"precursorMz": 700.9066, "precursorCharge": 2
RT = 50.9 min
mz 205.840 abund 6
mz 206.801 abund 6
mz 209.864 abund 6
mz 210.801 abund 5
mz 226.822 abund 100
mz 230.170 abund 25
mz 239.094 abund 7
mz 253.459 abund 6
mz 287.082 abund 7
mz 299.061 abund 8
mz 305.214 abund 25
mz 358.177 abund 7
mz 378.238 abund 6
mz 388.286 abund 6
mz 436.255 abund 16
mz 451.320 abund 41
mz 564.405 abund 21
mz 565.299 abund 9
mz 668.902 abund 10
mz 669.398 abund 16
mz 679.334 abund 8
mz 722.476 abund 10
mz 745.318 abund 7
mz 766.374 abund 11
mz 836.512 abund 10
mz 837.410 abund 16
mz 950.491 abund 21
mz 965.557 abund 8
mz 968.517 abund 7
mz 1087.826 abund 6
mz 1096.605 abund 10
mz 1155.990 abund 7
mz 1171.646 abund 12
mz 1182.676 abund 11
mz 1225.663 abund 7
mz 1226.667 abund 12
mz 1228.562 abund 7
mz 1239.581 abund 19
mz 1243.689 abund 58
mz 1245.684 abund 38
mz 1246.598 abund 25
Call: [TMTpro]-MQ[Deamidated]NSALK[TMTpro] (0.99)
Theoretical neutral mass: 1399.7990 Da; Precursor error: -0.3 ppm; Intensity explained: 30%; Bond coverage: 6 of 6; Observed mass: 1399.799 Da
Peak assignments:
305.214 tag ion
436.255 b1
451.320 y1
564.405 y2
565.299 b2
679.334 b3
722.476 y4
766.374 b4
836.512 y5
837.410 b5
950.491 b6
965.557 y6

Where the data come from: The digesting enzyme was trypsin. For these measurements the instrument was Orbitrap Fusion Lumos.